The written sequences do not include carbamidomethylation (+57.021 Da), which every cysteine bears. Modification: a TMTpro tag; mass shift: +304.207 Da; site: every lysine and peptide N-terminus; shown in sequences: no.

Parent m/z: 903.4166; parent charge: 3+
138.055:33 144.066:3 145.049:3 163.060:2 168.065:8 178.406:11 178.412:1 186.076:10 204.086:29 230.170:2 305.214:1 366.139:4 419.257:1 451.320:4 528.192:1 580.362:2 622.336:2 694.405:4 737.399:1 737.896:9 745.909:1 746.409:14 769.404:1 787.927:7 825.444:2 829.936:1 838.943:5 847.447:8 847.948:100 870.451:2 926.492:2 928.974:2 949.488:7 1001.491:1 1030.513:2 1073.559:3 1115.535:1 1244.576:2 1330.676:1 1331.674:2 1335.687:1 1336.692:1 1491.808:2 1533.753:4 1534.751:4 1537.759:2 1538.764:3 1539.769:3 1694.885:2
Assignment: N[+1216.4229]FTMNEK
Assignment confidence: strong
Close rivals: nothing close
PTMs: an N-glycan of composition HexNAc2Hex5 on N1 | Elemental formula: C99[13C]14H184N14[15N]4O54S | Mass error: +0.1 ppm | Bond coverage: 6 of 6 | Measured neutral mass: 2707.228 Da | Order taken from the database: none
Fragment ions:
- 138.055: oxonium HexNAc fragment
- 144.066: oxonium HexNAc fragment
- 168.065: oxonium HexNAc-2H2O
- 186.076: oxonium HexNAc-H2O
- 204.086: oxonium HexNAc
- 305.214: tag ion
- 366.139: oxonium HexHexNAc
- 419.257: b1
- 451.320: y1
- 528.192: oxonium Hex2HexNAc
- 580.362: y2
- 694.405: y3
- 746.409: Y0(2+)
- 825.444: y4
- 847.948: Y1(2+)
- 926.492: y5
- 949.488: Y2(2+)
- 1030.513: Y3(2+)
- 1073.559: y6
- 1491.808: Y0
- 1694.885: Y1

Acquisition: The biological source of the sample is Homo sapiens. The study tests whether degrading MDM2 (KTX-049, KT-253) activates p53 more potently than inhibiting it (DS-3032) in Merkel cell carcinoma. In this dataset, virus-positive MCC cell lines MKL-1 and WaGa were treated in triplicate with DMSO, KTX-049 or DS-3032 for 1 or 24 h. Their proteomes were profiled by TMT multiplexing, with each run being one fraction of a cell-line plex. Cells lysed in 8 M urea/EPPS, reduced (TCEP), alkylated (iodoacetamide), methanol-chloroform precipitated, trypsin digested, TMT labelled and fractionated; analysed on Orbitrap Fusion Lumos. Proteolytic enzyme: trypsin. Instrument: Orbitrap Fusion Lumos (fragmentation by HCD).